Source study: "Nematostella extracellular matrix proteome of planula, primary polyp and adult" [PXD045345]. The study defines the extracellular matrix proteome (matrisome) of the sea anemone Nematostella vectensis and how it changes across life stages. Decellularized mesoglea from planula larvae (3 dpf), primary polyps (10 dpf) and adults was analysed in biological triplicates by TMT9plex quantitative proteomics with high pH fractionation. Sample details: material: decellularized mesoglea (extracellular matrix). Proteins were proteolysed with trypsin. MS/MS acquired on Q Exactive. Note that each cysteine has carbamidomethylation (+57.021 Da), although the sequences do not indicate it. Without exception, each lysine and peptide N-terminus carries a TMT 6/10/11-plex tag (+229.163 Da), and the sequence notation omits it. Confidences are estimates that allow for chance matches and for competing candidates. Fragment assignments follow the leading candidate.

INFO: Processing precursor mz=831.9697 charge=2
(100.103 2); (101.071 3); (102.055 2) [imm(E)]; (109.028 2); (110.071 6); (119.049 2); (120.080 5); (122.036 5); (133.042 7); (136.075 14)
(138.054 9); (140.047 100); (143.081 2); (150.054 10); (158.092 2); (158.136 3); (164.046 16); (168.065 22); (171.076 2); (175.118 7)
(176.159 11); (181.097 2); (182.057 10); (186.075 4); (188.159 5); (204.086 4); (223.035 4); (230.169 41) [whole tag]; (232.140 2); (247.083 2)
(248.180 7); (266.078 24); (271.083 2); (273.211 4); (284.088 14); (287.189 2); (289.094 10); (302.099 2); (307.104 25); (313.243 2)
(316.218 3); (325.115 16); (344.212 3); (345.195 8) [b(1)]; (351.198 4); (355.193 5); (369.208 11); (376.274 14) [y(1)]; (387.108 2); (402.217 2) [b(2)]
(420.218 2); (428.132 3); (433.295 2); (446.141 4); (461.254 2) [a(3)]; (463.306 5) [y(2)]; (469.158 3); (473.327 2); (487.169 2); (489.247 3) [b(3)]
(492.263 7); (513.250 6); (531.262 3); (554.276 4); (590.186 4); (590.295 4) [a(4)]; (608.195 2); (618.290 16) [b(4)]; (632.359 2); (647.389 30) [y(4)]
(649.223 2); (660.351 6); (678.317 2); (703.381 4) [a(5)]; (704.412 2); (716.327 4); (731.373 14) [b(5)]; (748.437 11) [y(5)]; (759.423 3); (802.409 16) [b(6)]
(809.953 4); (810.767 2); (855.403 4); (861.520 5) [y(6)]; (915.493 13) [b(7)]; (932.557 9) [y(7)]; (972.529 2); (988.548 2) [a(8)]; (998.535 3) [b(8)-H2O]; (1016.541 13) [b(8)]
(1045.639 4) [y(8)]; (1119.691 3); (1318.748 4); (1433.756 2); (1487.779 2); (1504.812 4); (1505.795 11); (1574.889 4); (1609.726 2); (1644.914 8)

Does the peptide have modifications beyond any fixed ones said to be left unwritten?
None.

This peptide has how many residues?
It has 12 residues.

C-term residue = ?
K = lysine.

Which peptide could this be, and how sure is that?
DGSEIALTPSSK (confidence 99%)

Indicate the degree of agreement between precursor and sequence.
theoretical_mz=831.9694; error=+0.4 ppm.